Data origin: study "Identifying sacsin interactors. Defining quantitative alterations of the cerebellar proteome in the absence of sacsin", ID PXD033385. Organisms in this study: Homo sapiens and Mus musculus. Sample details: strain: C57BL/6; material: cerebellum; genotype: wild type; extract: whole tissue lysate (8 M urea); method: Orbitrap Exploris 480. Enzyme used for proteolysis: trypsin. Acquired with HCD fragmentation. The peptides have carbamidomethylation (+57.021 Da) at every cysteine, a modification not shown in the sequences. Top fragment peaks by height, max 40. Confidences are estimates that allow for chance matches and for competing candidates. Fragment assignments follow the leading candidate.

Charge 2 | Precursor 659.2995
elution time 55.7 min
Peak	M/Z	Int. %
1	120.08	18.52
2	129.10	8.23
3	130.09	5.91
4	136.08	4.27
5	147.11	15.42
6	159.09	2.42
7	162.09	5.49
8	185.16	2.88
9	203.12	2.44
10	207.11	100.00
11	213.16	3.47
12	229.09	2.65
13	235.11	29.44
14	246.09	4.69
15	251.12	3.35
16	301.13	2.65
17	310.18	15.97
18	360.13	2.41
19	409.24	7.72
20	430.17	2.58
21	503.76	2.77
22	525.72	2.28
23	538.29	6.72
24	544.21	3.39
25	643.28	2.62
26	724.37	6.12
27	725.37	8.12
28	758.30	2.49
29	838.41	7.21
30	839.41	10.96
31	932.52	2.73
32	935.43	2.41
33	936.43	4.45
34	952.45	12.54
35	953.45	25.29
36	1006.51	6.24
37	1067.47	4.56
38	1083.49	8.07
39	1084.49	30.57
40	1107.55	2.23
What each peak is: y1 +K 147.11, y2 +Y 310.18, y3 +V 409.24, y4 +E 538.29, y5 +W 724.37, y6 +N 838.41, y7 +N 952.45, y8 +M 1083.49, b2 +SF 235.11, y1-18 129.10, y1-17 130.09, y7-17 935.43, a2 207.11, internal-NN 229.09, internal-MN 246.09, internal-NW 301.13, internal-MNN 360.13, internal-NWE 430.17, imm. F 120.08, imm. Y 136.08, imm. W 159.09
ID: SFMNNWEVYK
Certainty: 0.99
Not ruled out: -
Mods: none | Chemical formula: C61H84N14O17S | Monoisotopic mass: 1316.5860 Da | Precursor mass error: -1.1 ppm | Matched intensity: 68% | Cleavages seen: 8 of 9 | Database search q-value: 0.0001 | Neutral mass: 1316.584 Da